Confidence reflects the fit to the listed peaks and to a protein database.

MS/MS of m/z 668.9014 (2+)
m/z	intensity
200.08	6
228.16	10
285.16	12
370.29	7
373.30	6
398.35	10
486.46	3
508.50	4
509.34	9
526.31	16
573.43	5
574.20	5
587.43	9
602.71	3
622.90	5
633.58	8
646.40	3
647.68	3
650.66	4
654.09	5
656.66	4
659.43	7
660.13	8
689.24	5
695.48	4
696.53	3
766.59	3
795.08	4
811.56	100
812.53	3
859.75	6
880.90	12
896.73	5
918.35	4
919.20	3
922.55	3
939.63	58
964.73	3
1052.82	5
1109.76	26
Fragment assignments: 228.16 [b2] | 285.16 [b3] | 370.29 [a4] | 373.30 [y3] | 398.35 [b4] | 486.46 [y4] | 509.34 [b5-NH3] | 526.31 [b5] | 660.13 [precursor-H2O++] | 811.56 [y7] | 812.53 [y7 iso1] | 922.55 [y8-NH3] | 939.63 [y8] | 964.73 [b9] | 1052.82 [y9] | 1109.76 [y10]
Putative peptide: (cam)-GLGIQPDLIVVR
Certainty: likely, 65%
Close rivals: nothing close
Precursor neutral mass: 1335.788 Da

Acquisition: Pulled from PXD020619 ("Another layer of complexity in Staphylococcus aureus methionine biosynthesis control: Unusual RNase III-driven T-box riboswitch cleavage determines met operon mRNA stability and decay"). Sample from Staphylococcus aureus subsp. aureus str. Newman. Sample conditions: strain: Newman; material: cells; medium: chemically defined medium without methionine; treatment: methionine addition after methionine deprivation; dose: 10 mM methionine; time: 240 min after methionine addition; method: Orbitrap Elite, label-free. The proteins were cleaved with trypsin. MS/MS fragmentation: CID. The fragment scans are low resolution (about ±0.5 m/z).